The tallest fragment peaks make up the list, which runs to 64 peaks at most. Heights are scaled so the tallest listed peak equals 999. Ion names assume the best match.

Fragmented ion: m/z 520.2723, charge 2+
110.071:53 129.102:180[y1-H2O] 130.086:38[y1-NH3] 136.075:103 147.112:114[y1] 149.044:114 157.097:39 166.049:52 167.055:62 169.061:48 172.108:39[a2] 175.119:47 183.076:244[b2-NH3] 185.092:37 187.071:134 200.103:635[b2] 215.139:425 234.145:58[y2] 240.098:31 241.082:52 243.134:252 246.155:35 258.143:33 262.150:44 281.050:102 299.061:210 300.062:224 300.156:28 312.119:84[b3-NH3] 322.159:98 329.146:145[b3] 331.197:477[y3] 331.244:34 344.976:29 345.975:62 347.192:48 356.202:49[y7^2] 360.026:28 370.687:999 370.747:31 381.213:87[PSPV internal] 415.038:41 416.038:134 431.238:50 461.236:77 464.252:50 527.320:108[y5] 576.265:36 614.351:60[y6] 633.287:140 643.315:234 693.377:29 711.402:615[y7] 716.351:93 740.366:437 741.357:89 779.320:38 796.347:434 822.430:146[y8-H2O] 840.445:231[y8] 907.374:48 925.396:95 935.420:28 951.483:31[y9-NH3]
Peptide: AQEPSPVPSK, 0.99
Modified residues: none
Explained intensity: 38%
Bond coverage: 7 of 9
Order not fixed by the main ion series: A1-Q2, P6-V7
Further peaks fit a co-eluting peptide: LEYGDNAEK (2+), giving b2 = 243.134, y3 = 347.192, y4 = 461.236, y5 = 576.265, y6 = 633.287, y7 = 796.347

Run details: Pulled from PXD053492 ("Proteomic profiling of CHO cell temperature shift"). The biological material was derived from Cricetulus griseus. Sample conditions: strain: CHO-K1 (monoclonal antibody producing); material: cells; medium: SFM-II; treatment: 37 °C (no shift). Peptides were produced with trypsin as the protease. The instrument was Orbitrap Eclipse, and the fragmentation method was HCD.